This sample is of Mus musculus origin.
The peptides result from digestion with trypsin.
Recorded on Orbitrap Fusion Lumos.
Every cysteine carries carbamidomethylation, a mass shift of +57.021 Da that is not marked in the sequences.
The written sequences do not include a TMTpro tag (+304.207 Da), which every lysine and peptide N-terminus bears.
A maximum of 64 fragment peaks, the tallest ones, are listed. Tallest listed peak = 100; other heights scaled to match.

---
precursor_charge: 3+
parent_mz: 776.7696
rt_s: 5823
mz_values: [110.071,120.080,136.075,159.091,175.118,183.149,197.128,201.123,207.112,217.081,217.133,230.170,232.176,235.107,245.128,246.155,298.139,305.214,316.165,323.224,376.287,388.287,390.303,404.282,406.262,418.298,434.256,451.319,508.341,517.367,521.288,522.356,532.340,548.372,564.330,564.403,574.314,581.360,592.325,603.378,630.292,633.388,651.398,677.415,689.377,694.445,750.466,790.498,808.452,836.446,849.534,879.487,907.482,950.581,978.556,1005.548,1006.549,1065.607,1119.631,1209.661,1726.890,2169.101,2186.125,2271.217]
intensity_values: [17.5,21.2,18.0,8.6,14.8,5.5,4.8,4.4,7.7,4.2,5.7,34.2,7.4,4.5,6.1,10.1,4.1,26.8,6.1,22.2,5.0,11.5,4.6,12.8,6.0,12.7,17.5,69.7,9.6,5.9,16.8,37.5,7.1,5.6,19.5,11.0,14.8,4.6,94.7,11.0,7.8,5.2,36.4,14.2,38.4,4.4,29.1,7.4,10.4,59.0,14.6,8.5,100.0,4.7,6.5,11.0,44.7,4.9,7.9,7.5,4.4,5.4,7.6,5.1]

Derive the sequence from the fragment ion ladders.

Precursor m/z 776.7696 at 3+ works out to 2327.287 Da neutral mass.

The y ions, taken from the C-terminus, build up from water plus a proton (19.018):
y1 451.319: +432.301 = K(+304.21)
y2 522.356: +71.037 = A
y3 651.398: +129.042 = E
y4 750.466: +99.068 = V
y5 849.534: +99.068 = V
y6 950.581: +101.047 = T
y7 1065.607: +115.026 = tentatively D
y9 1209.661: +144.054 = a gap that may be G + S (this step gives no order)
Mass difference, last y ion to MH+: 1118.63 = an unassigned stretch

b series, read from the N-terminus, beginning at a proton (1.007):
b1 434.256: +433.249 = E with the terminal +304.21
b2 521.288: +87.032 = S
b3 592.325: +71.037 = A
b4 689.377: +97.052 = P
b5 836.446: +147.069 = F
b6 907.482: +71.036 = A
b7 1006.549: +99.067 = V
b8 1119.631: +113.082 = L/I

What the steps support is ESAPFAVL<144.054><115.026>TVVEAK; they leave the rest open. L is written for L/I.

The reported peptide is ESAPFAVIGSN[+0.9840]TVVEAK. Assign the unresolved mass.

GS weighs 144.053, for the gap of 144.054.
N[+0.9840] weighs 115.027, for the gap of 115.026.
Whole peptide: calculated 2327.287 Da, measured 2327.287.

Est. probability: 99%
Annotation:
  120.080 F immonium
  201.123 internal TV
  217.081 internal N[+0.9840]T
  217.133 internal PF-CO
  245.128 internal PF
  305.214 cleaved tag
  316.165 internal APF
  406.262 a(1)+
  434.256 b(1)+
  451.319 y(1)+
  521.288 b(2)+
  522.356 y(2)+
  564.330 a(3)+
  574.314 b(3)-H2O+
  592.325 b(3)+
  633.388 y(3)-H2O+
  651.398 y(3)+
  689.377 b(4)+
  750.466 y(4)+
  808.452 a(5)+
  836.446 b(5)+
  849.534 y(5)+
  879.487 a(6)+
  907.482 b(6)+
  950.581 y(6)+
  978.556 a(7)+
  1006.549 b(7)+
  1065.607 y(7)+
  1119.631 b(8)+
  1209.661 y(9)+